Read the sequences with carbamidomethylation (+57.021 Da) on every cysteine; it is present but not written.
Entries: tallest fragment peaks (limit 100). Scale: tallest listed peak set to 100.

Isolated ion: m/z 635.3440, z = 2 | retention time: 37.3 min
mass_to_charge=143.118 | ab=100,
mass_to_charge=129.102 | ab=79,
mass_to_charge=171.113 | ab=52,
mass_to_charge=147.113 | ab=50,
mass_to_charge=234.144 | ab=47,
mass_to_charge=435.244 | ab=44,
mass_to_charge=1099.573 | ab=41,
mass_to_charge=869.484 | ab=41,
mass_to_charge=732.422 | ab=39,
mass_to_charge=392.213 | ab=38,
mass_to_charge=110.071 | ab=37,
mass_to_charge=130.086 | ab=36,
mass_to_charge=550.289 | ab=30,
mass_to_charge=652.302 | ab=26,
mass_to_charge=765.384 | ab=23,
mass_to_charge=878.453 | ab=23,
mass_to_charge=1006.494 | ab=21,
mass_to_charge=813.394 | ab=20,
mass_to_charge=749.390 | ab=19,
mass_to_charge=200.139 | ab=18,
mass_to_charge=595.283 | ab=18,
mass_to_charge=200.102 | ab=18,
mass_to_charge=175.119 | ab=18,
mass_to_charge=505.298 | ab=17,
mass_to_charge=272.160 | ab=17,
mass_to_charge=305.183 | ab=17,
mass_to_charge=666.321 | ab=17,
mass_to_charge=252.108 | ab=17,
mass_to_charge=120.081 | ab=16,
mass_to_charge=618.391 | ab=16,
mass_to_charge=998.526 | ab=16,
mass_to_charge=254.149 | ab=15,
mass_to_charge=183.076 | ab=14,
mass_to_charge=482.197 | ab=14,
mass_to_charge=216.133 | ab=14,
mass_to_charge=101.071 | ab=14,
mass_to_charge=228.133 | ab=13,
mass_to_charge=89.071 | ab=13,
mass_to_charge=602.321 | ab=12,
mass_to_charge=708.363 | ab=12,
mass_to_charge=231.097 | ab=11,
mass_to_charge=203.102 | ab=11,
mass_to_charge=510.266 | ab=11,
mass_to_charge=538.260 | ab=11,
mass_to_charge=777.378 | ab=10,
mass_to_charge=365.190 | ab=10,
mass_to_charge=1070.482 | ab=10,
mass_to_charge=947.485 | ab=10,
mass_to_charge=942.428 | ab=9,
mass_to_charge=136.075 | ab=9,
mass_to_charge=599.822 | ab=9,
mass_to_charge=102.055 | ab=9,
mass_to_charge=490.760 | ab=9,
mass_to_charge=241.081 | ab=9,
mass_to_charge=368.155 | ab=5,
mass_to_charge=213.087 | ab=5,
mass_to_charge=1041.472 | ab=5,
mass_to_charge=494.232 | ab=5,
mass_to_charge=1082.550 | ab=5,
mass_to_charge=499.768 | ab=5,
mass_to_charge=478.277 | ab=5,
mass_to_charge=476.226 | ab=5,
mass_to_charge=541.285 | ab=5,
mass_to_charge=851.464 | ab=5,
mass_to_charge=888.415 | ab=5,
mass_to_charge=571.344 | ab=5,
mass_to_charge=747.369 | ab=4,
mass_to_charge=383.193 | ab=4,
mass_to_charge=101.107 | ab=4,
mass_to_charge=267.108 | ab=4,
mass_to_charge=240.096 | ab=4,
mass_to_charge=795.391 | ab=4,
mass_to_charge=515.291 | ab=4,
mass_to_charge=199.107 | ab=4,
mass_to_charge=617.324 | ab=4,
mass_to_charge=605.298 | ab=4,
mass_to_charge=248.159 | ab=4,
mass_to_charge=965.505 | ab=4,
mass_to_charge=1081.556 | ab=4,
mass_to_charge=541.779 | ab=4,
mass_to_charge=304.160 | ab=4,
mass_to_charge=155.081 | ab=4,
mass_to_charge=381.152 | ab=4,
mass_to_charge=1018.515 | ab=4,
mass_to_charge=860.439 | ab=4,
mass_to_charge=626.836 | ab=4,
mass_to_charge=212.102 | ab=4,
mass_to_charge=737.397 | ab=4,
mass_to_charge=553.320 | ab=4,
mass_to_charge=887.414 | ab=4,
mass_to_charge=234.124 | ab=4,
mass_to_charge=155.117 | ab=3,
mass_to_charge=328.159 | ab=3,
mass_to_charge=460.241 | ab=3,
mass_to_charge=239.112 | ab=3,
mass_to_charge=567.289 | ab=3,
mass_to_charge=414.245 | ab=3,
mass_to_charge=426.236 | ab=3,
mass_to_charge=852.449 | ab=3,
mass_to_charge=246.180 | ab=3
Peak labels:
y1 +K 147.11
y2 +S 234.14
y3 +A 305.18
y4 +S 392.21
y5 +L 505.30
y7 +NL 732.42
y8 +H 869.48
y8++ 435.24
y9 +E 998.53
y9++ 499.77
y10 +T 1099.57
y10++ 550.29
y11++ +V 599.82
b2 +AV 171.11
b3 +T 272.16
b5 +EH 538.26
b6 +N 652.30
b7 +L 765.38
b7++ 383.19
b9 +LS 965.51
y1-H2O 129.10
y1-NH3 130.09
y2-H2O 216.13
y8-H2O 851.46
y8-NH3 852.45
y8-H2O++ 426.24
y9-H2O++ 490.76
y10-H2O 1081.56
y10-NH3 1082.55
y10-H2O++ 541.29
y10-NH3++ 541.78
b3-H2O 254.15
b7-H2O 747.37
b9-H2O 947.49
b10-NH3++ 510.27
a2 143.12
a7 737.40
precursor-NH3++ 626.84
int NL-CO 200.14
int TE-CO 203.10
int TE-H2O 213.09
int NL 228.13
int TE 231.10
int EH-CO 239.11
int HN 252.11
int EH 267.11
int HNL 365.19
int TEH 368.16
int EHN 381.15
int HNLL 478.28
int TEHN 482.20
int EHNL 494.23
immonium K 101.11
immonium E 102.06
immonium H 110.07
Candidate: AVTEHNLLSASK - 99%
Mods: none | Formula: C54H92N16O19 | Calculated monoisotopic mass: 1268.6725 Da | Backbone bonds with an ion: 11 of 11 | Species: Mytilus edulis | Precursor neutral mass: 1268.673 Da
Likely also present: AQQEFSTGVM(+15.99)R, 2+, precursor 635.30. Ions: y1 175.12, b2 200.10, b3 328.16, y6 666.32, y7 813.39, y8 942.43

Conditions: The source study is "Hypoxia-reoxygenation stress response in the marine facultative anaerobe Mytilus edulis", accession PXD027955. The sample was obtained from Mytilus edulis. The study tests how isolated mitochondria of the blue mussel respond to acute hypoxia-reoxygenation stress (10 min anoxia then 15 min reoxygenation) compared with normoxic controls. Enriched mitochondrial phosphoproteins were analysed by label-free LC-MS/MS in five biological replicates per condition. Experimental condition: material: digestive gland mitochondria; extract: phosphoprotein enrichment; treatment: hypoxia-reoxygenation (10 min anoxia, 15 min reoxygenation). Proteolysis was carried out with trypsin. The experiment used Q Exactive as its mass spectrometer.